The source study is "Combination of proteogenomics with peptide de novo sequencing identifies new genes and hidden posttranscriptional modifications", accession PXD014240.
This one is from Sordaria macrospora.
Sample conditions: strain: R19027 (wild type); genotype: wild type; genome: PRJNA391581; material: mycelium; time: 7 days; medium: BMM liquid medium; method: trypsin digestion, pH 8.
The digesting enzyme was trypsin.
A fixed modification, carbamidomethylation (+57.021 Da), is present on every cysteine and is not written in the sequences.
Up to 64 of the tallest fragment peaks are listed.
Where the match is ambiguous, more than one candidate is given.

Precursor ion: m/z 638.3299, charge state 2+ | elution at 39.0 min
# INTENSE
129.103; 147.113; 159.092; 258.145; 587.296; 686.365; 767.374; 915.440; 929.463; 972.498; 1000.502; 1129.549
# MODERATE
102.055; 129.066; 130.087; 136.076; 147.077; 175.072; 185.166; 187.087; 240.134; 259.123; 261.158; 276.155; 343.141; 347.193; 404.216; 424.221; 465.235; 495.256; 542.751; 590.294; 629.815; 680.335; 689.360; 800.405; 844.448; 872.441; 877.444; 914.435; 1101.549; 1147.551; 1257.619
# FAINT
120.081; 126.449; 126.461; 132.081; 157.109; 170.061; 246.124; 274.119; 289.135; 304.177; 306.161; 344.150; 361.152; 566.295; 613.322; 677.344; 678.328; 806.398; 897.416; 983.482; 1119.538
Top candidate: RFPADVWGAEK [0.99]
Theoretical neutral mass: 1274.6408 Da; Mass error: +3.5 ppm; Explained intensity: 62%; Protein: TauD/TfdA-like domain-containing protein (SMACR_02737, A0A8S9A6P8); Residues the ladder does not order: P3-D5
Annotated peaks: imm W at 159.09; b5 at 587.30; b9 at 1000.50; y1 at 147.11; b10 at 1129.55; y1-H2O at 129.10; b8 at 929.46; b6 at 686.37; y2-H2O at 258.15; y10-H2O at 1101.55; y1-NH3 at 130.09; b7 at 872.44; y4 at 404.22; y6 at 689.36; b8²⁺ at 465.24; y2 at 276.16; a7 at 844.45; y5 at 590.29; imm E at 102.06; int. GA at 129.07; y3 at 347.19; p-NH3²⁺ at 629.82; imm F at 120.08; b2 at 304.18; y10 at 1119.54; b9-NH3 at 983.48